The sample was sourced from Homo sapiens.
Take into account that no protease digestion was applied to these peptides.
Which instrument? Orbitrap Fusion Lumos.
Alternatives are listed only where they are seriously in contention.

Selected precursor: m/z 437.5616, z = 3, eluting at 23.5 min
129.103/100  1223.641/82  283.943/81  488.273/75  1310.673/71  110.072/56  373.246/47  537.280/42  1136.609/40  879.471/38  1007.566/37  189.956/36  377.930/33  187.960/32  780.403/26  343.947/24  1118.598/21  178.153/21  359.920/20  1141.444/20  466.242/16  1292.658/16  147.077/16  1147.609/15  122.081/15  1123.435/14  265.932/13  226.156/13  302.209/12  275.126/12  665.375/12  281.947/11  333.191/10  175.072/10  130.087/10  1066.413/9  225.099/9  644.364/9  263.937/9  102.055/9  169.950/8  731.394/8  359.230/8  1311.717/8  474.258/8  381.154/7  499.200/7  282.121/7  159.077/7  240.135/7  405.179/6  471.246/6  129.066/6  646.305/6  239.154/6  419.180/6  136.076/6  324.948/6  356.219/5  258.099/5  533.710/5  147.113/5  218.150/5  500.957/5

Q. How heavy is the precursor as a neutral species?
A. 1309.663 Da, i.e. (m/z − 1.00728) × 3.

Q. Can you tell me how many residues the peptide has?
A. 11 residues.

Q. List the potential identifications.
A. SSEKVDKAQRY - firm

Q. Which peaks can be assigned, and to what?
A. 466.242 y3; 537.280 y4; 665.375 y5; 333.191 y5^2; 780.403 y6; 879.471 y7; 1007.566 y8; 1136.609 y9; 1223.641 y10; 175.072 b2; 646.305 b6; 1118.598 y9-H2O; 147.077 a2; 1310.673 p; 102.055 Imm-E; 136.076 Imm-Y

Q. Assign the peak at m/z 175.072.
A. For m/z 175.072, the assignment is b2: the first 2 residues (SS), charge 1+.

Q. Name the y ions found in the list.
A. y3, y4, y5, y6, y7, y8, y9 and y10.

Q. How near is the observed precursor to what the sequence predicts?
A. The theoretical m/z is 437.5615, which gives an error of +0.3 ppm.

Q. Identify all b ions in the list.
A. b2 and b6.